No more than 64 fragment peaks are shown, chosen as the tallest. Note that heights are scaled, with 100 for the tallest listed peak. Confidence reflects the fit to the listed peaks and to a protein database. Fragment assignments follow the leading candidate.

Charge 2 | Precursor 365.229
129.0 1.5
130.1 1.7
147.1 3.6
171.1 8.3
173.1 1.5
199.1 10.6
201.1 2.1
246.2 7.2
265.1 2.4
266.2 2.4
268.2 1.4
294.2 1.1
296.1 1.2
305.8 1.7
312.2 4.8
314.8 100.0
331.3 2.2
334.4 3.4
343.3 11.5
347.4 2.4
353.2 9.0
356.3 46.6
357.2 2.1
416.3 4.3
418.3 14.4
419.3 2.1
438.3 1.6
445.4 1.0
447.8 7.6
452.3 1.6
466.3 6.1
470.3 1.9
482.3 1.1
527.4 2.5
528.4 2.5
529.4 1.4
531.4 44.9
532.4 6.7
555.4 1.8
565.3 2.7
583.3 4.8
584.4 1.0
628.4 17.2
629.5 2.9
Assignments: y1 +K at 147.1 | y3 +AI at 331.3 | y4 +S at 418.3 | y5 +L at 531.4 | y6 +P at 628.4 | y6²⁺ at 314.8 | b2 +TP at 199.1 | b3 +L at 312.2 | b5 +SA at 470.3 | b6 +I at 583.3 | b6-H2O at 565.3 | a2 at 171.1 | prec-H2O²⁺ at 356.3 | y4+i at 419.3 | y5+i at 532.4 | b6+i at 584.4 | y6+i at 629.5
Possible identities:
  TPLSAIK: 99%
Modifications: none | Elemental formula: C33H60N8O10 | Calculated monoisotopic mass: 728.4432 Da | Neutral mass: 728.443 Da | Residues the ladder does not order: none

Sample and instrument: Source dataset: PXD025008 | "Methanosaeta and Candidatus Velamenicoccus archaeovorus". Sample details: run type: fraction series; organism: Methanosaeta and Candidatus Velamenicoccus archaeovorus (enrichment culture); material: cells; medium: methanogenic medium with limonene as carbon source; extract: 10 000 S pellet (10kS cells); fraction: gel slice 02. Peptides were generated by digestion with trypsin. Setup: LTQ Orbitrap Velos, CID. Low-resolution MS/MS; allow 0.5 m/z on fragment masses.